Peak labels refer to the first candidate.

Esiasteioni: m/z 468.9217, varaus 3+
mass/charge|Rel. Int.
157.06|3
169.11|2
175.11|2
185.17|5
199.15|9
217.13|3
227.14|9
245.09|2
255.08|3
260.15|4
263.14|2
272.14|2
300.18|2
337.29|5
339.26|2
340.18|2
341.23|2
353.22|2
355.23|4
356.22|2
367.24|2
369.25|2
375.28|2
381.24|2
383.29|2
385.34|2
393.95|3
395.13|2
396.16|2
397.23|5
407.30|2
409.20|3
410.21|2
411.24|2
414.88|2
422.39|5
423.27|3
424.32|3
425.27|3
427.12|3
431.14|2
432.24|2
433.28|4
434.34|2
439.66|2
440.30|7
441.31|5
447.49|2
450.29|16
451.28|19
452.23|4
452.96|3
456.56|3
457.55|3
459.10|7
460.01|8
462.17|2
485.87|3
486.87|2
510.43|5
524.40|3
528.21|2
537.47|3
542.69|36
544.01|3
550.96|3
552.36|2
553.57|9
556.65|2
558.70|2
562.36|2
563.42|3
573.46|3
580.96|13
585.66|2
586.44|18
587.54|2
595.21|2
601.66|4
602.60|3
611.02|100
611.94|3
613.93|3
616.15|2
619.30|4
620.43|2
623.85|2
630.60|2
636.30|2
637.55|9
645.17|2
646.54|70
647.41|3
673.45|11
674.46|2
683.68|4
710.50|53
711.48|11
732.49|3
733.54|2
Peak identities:
ion	m/z
b2	185.17
y3^2	199.15
y2	260.15
b3	300.18
y3	397.23
y4	510.43
y9^2	553.57
y10^2	611.02
b6	619.30
b6 M+1	620.43
y11-18^2	637.55
y11^2	646.54
y5	673.45
y5 M+1	674.46
Top hit: IADFDGLYIHIK [secure]
Error: -1.2 ppm
Intensity explained: 38%
Backbone bonds with an ion: 8 of 11
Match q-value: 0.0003
Residues whose order the peaks leave open: F4-G6, I11-K12

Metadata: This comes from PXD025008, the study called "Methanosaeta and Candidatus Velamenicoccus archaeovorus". Sample details: run type: fraction series; organism: Methanosaeta and Candidatus Velamenicoccus archaeovorus (enrichment culture); material: cells; medium: methanogenic medium with limonene as carbon source; fraction: gel slice 10. The proteins had been digested by trypsin. The instrument was LTQ Orbitrap Velos, and the fragmentation method was CID. Fragment masses are of low resolution, good to about 0.5 m/z.